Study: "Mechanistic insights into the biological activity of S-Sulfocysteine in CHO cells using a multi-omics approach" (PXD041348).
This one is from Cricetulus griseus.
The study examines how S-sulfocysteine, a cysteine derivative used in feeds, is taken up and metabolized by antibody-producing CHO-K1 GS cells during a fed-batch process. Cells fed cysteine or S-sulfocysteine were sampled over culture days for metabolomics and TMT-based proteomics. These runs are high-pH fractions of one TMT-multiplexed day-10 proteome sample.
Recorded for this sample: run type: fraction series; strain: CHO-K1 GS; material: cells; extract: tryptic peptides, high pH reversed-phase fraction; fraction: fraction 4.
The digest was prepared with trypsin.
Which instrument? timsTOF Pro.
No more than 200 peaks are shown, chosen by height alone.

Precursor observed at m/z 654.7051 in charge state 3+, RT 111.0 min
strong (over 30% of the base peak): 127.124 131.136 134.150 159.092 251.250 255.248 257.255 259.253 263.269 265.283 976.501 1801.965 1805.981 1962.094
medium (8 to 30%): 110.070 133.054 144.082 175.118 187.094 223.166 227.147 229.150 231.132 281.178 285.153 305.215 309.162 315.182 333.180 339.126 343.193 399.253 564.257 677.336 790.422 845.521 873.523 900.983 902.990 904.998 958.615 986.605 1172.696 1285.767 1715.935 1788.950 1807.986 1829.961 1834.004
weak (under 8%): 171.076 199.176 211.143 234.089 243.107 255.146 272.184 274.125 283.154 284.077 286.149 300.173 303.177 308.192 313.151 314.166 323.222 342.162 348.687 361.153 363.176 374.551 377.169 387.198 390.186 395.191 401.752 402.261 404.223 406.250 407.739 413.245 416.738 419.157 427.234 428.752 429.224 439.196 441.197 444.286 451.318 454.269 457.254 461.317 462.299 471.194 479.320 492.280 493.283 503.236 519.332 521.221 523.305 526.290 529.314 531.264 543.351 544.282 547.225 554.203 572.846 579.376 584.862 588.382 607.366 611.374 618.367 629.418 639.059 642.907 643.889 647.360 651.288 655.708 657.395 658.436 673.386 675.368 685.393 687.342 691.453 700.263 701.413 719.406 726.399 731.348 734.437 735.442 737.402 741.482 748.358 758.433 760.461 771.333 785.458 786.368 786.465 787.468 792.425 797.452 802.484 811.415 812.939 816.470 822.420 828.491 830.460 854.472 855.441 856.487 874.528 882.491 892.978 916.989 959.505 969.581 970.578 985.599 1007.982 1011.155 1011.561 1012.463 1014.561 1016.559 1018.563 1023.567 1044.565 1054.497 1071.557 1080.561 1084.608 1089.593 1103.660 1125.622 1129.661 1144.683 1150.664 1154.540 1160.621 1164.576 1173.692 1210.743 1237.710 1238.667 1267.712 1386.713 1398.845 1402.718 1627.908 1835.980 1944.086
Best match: [+304.2071]-RVNQAIWLLC[+57.0215]TGAR
Match confidence: very strong, 99%
Other contenders: -
Modifications: a TMTpro tag on the N-terminus and carbamidomethylation on C10
Formula: C80[13C]7H145N25[15N]2O22S
Calculated monoisotopic mass: 1961.0954 Da
Bond coverage: 11 of 13
Source protein: Small ribosomal subunit protein uS7 (Rps5, A0A061HTF9)
Species: Cricetulus griseus
Residues whose order the peaks leave open: N3-Q4, G12-A13
Fragment assignments:
127.124,reporter ion
131.136,reporter ion
134.150,reporter ion
159.092,immonium W
175.118,y1
272.184,b2-NH3(2+)
286.149,y3-NH3
303.177,y3
305.215,tag ion
387.198,y4-NH3
401.752,b4(2+)
404.223,y4
428.752,b5-NH3(2+)
461.317,b1
543.351,b2-NH3
547.225,y5-NH3
564.257,y5
657.395,b3-NH3
677.336,y6
785.458,b4-NH3
786.465,b4-NH3 M+1
787.468,b4-NH3 M+2
790.422,y7
802.484,b4
830.460,b11(2+)
845.521,a5
856.487,b5-NH3
873.523,b5
874.528,b5 M+1
958.615,a6
969.581,b6-NH3
976.501,y8
986.605,b6
1071.557,y9-H2O
1089.593,y9
1144.683,a7
1160.621,y10
1172.696,b7
1173.692,b7 M+1
1285.767,b8
1398.845,b9
1402.718,y12
1962.094,p